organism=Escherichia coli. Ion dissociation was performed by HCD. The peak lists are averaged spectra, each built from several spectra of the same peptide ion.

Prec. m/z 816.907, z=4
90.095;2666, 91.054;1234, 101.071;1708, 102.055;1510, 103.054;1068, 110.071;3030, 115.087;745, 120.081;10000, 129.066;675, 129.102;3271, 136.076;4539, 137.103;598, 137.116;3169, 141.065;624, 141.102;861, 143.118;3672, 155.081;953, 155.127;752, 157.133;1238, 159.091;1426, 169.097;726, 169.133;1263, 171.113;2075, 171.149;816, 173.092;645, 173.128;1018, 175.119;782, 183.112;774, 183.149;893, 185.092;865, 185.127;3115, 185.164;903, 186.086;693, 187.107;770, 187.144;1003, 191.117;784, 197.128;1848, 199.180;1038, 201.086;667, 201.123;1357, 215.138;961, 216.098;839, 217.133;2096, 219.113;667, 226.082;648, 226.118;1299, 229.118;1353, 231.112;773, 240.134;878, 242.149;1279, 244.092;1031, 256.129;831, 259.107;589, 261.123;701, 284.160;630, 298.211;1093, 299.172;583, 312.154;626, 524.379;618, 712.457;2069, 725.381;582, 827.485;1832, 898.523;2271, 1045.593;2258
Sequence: GINESDMVLM(ox)PDASTAVIDPFFADSTLIIR(+10) 45%; else GINESDM(ox)VLMPDASTAVIDPFFADSTLIIR(+10) 45%
Protein match: Glutamine synthetase (glnA, P0A9C5)
Protein positions: 60-89
Organism: Escherichia coli
Annotation under the best match: 102.055 = imm E, 120.081 = imm F, 143.118 = a2, 171.113 = b2, 185.127 = y1, 298.211 = y2, 524.379 = y4, 712.457 = y6, 827.485 = y7, 898.523 = y8, 1045.593 = y9